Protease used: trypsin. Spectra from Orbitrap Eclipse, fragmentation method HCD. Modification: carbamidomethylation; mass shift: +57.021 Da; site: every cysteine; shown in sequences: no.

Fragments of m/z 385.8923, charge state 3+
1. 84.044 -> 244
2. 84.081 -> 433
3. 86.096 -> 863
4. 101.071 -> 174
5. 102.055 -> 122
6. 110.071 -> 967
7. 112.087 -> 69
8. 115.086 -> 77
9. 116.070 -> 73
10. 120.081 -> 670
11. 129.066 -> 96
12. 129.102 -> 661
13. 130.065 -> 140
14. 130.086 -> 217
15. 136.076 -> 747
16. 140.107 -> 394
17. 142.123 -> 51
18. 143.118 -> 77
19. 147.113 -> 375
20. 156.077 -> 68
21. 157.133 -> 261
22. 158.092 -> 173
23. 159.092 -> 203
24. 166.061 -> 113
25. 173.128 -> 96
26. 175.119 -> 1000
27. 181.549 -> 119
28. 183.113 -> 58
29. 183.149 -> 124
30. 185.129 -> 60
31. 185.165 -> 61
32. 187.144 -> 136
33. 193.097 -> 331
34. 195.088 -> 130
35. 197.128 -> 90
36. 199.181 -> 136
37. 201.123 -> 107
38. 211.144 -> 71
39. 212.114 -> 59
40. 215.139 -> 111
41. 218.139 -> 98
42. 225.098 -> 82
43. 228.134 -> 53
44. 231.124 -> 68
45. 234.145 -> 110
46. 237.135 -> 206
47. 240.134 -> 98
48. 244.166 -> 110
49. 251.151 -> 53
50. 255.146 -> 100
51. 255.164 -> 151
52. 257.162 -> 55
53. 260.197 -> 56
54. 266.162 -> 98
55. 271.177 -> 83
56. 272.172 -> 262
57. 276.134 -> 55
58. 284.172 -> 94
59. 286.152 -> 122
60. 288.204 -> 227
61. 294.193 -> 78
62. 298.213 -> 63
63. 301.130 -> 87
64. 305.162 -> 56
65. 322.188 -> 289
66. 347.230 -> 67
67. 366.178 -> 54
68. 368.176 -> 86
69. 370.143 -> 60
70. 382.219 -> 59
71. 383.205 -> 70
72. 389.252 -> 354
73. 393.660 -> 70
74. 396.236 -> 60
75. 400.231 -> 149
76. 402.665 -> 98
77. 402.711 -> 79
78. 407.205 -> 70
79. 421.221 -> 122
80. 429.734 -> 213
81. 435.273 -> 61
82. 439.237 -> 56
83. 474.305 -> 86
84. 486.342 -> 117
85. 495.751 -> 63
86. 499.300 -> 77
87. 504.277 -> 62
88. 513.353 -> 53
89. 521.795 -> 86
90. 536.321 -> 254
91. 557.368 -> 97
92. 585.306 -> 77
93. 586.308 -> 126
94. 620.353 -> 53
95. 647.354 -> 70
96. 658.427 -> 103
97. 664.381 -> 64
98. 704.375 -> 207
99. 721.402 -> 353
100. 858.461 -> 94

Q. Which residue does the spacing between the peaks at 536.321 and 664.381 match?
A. The step is 128.060; glutamine (Q) has residue mass 128.059 and matches it.

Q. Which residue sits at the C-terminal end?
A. Arginine, R.

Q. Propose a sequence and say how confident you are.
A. LK(+56.03)HGQFTLR (90%)

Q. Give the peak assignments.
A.
- 84.044: Imm-Q-NH3
- 86.096: Imm-L/I
- 101.071: Imm-Q
- 110.071: Imm-H
- 112.087: Imm-R-NH3
- 120.081: Imm-F
- 158.092: y(1)-NH3
- 175.119: y(1)
- 218.139: b(3)++
- 271.177: y(2)-NH3
- 288.204: y(2)
- 298.213: b(2)
- 389.252: y(3)
- 421.221: y(7)-NH3++
- 429.734: y(7)++
- 435.273: b(3)
- 521.795: y(8)++
- 536.321: y(4)
- 620.353: b(5)
- 647.354: y(5)-NH3
- 664.381: y(5)
- 704.375: y(6)-NH3
- 721.402: y(6)
- 858.461: y(7)

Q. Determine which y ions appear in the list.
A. y1, y2, y3, y4, y5, y6, y7 and y8.

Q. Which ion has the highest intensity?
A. m/z 175.119 is y(1): the last residue (R), charge 1+.